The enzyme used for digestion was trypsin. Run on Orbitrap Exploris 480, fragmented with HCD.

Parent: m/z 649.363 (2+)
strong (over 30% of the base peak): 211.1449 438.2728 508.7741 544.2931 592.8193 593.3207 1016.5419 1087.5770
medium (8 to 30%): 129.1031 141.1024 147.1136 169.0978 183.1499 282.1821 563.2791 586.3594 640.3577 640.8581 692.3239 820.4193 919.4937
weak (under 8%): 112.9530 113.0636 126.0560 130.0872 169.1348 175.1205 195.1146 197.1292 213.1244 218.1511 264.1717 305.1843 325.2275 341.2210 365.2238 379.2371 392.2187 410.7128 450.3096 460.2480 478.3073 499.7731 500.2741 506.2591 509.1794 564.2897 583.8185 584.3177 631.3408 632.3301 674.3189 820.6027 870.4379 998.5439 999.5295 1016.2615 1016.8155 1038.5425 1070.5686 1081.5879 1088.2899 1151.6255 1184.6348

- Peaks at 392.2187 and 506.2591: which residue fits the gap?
  That is a gap of 114.0404, so it matches asparagine (N) (residue mass 114.0429).

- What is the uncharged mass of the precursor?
  In daltons, 1296.711, from (m/z − 1.00728) × 2.

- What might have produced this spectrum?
  LPAPVKEGNSSAK - 0.99

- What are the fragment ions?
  [(508.7741, "y10^2"), (593.3207, "y12^2+i"), (1016.5419, "y10"), (592.8193, "y12^2"), (211.1449, "b2"), (1087.5770, "y11"), (544.2931, "y11^2"), (820.4193, "y8"), (282.1821, "b3"), (692.3239, "y7"), (183.1499, "a2"), (640.8581, "precursor-H2O^2+i"), (640.3577, "precursor-H2O^2"), (169.0978, "internal-PA"), (147.1136, "y1"), (129.1031, "y1-H2O"), (563.2791, "y6"), (141.1024, "internal-PA-CO"), (919.4937, "y9"), (169.1348, "internal-PV-CO"), (218.1511, "y2"), (1184.6348, "y12"), (197.1292, "internal-PV"), (264.1717, "b3-H2O"), (410.7128, "y8^2"), (130.0872, "y1-NH3"), (325.2275, "internal-PVK"), (500.2741, "y10-H2O^2+i"), (674.3189, "y7-H2O"), (499.7731, "y10-H2O^2"), (478.3073, "b5"), (305.1843, "y3"), (450.3096, "a5"), (392.2187, "y4"), (460.2480, "y9^2"), (583.8185, "y12-H2O^2"), (506.2591, "y5"), (379.2371, "b4")]

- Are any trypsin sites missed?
  1 (after K6).

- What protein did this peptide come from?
  Heat shock protein Hsp20 (hsp20, Q6LZE5, Methanococcus maripaludis), residues 118 to 130.